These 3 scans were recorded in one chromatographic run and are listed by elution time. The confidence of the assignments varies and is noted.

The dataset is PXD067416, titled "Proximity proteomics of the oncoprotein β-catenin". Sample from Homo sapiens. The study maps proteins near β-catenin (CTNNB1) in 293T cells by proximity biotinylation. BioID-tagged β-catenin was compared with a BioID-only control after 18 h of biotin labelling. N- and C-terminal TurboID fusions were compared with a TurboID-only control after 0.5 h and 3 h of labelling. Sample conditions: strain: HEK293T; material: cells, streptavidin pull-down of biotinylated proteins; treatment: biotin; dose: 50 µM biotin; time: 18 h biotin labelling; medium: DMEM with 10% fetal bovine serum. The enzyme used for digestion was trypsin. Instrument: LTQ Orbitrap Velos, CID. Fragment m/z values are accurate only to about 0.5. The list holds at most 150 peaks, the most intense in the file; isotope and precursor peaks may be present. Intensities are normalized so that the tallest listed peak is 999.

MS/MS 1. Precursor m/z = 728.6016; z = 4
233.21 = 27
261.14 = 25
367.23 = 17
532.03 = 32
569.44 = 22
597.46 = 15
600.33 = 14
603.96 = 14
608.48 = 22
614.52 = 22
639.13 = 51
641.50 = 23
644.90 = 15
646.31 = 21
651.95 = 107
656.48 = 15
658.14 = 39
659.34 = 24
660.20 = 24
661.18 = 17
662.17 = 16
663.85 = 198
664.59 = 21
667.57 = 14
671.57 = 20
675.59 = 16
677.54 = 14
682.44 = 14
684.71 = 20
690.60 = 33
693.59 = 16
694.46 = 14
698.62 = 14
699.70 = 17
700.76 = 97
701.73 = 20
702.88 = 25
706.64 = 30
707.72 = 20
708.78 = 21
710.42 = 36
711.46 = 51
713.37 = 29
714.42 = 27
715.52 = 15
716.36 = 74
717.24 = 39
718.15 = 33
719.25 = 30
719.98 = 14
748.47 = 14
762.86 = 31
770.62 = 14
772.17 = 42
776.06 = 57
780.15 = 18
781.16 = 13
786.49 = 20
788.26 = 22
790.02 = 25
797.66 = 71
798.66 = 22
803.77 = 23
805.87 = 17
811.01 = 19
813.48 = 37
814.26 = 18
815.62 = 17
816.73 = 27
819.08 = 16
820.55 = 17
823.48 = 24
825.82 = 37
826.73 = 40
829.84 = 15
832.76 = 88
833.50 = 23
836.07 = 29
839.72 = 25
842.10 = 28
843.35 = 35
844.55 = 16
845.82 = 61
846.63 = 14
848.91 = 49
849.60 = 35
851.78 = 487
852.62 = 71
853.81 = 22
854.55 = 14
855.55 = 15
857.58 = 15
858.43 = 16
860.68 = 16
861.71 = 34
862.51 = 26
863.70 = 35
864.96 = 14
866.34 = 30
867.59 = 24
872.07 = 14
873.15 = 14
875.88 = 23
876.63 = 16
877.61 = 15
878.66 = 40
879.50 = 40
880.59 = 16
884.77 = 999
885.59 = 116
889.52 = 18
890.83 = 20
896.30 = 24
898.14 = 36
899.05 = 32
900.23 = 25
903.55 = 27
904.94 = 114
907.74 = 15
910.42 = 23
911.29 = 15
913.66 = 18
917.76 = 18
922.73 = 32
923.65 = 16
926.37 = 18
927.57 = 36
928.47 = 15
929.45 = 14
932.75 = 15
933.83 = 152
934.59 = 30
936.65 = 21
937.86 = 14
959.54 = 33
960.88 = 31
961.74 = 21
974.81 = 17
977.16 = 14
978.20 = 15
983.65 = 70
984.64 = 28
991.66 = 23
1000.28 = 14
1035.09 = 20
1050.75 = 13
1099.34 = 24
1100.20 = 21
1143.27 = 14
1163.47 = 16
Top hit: none found

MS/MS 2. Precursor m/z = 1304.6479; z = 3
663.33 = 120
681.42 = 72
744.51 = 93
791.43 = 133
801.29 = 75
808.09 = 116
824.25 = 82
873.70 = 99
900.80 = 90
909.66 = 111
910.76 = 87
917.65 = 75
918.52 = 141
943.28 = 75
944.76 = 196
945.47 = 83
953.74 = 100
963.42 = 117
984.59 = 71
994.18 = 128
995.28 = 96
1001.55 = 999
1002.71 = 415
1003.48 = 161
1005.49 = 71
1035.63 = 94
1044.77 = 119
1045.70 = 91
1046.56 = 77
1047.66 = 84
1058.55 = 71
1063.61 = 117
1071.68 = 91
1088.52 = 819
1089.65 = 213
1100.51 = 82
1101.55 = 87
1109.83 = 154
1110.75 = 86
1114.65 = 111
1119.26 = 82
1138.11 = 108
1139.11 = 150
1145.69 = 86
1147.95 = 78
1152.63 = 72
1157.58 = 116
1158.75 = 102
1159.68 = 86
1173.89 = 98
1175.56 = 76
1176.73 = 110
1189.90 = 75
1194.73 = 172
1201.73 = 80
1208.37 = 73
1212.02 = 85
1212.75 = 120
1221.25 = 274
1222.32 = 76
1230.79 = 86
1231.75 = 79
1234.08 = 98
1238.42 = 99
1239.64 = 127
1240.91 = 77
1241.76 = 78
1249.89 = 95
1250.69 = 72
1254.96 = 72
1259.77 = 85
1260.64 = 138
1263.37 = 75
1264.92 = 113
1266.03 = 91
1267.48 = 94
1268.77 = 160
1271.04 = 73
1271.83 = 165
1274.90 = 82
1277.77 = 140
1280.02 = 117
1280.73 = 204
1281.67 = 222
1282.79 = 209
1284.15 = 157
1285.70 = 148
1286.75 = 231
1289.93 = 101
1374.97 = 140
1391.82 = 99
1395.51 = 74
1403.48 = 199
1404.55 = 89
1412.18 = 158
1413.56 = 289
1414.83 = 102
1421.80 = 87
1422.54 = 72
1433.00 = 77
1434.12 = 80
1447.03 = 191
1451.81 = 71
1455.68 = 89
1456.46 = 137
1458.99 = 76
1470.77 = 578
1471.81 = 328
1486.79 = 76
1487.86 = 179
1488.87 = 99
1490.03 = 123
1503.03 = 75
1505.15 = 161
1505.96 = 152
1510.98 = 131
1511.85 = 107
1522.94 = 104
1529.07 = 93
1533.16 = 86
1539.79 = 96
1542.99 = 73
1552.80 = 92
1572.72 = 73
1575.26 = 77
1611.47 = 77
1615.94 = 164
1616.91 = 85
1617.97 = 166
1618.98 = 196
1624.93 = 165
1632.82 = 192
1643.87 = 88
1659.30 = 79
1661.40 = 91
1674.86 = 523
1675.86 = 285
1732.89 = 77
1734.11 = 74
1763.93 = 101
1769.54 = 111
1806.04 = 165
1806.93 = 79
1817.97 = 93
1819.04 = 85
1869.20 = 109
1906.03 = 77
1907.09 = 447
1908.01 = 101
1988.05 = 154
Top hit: QTIAHQQQQLTNLQMAAVTMGFGDPLSPLQSMAAQR as its M+1 isotope [90%]
Intensity explained: 44%
Order not shown by the fragments: Q1-Q7, L13-Q14, D24-P25, P28-L29, S31-A33, A34-Q35
Explained peaks: 663.33: y6 | 791.43: y7 | 953.74: b17^2 or y18^2 | 984.59: y9-NH3 | 1001.55: y9 | 1002.71: y9 M+1 | 1063.61: b9 | 1088.52: y10 | 1089.65: y10 M+1 | 1119.26: b20^2 | 1176.73: b10 | 1201.73: y11 | 1221.25: b22^2 | 1249.89: b23^2 | 1260.64: y24^2 or b11-NH3 | 1277.77: b11 | 1280.73: y12-H2O | 1391.82: b12 | 1412.18: b26^2 | 1413.56: y13 | 1455.68: b27^2 | 1470.77: y14 | 1471.81: y14 M+1 | 1486.79: b13-H2O | 1552.80: y29^2 | 1615.94: b30-H2O^2 or b14-NH3 | 1617.97: y15 | 1618.98: y15 M+1 | 1624.93: b30^2 | 1632.82: b14 | 1674.86: y16 | 1675.86: y16 M+1 | 1763.93: b15 | 1769.54: b33^2 | 1806.04: y17 | 1806.93: y17 M+1 | 1817.97: b16-NH3 | 1819.04: b16-NH3 M+1 | 1869.20: b35^2 | 1906.03: b17 | 1907.09: y18 | 1908.01: y18 M+1

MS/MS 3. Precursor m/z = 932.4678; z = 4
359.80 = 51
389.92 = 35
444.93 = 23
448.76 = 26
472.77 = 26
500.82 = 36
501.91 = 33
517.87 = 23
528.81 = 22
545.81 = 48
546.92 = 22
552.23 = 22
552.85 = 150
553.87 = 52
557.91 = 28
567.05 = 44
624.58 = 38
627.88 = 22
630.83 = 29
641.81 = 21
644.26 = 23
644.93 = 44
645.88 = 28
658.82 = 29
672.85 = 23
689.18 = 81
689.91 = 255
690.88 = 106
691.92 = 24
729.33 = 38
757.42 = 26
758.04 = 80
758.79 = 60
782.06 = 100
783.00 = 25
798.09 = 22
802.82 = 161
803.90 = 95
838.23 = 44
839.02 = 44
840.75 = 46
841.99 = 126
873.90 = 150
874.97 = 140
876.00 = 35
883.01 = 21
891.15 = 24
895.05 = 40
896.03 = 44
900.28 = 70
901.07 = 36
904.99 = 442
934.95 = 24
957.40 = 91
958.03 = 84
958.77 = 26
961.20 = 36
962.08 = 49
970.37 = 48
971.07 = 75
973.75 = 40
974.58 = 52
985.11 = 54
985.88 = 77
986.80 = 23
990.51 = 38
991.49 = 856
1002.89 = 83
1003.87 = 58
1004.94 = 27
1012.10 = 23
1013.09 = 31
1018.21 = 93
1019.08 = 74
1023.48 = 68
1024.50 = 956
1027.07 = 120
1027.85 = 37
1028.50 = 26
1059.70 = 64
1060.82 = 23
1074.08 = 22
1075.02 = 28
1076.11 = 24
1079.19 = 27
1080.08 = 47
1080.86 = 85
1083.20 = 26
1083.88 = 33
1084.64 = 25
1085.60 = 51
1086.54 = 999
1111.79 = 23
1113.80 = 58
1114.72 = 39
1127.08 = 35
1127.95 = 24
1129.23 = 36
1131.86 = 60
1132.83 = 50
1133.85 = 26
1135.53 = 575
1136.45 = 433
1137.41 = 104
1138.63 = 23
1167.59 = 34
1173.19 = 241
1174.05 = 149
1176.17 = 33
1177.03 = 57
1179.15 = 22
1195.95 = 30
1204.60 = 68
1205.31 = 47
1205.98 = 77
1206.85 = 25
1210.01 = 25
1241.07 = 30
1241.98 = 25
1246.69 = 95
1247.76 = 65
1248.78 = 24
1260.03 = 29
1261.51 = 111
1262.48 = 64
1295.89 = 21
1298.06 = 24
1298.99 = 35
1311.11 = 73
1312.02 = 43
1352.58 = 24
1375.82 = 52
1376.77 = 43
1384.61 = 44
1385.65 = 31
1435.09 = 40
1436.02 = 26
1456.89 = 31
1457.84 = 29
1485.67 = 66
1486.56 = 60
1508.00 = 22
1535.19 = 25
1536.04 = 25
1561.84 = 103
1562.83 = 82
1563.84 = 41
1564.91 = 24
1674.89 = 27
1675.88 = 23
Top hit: IPNFWVTTFVN[Deamidated]HPQVSALLGEEDEEALHYLTR [75%]; IPNFWVTTFVNHPQ[Deamidated]VSALLGEEDEEALHYLTR [10%]
The site of the modification is ambiguous.
Explained peaks, assuming the first: 802.82: y6 | 803.90: y6 M+1 | 873.90: y7 | 957.40: y25^3 | 1002.89: y8 | 1003.87: y8 M+1 | 1018.21: b18-H2O^2 or y27-H2O^3 | 1027.07: b18^2 | 1131.86: y9 | 1132.83: y9 M+1 | 1173.19: y30^3 | 1205.98: b10 | 1206.85: b10 M+1 | 1246.69: y10 | 1247.76: y10 M+1 | 1375.82: y11 | 1376.77: y11 M+1 | 1561.84: y13 | 1562.83: y13 M+1 | 1674.89: y14 | 1675.88: y14 M+1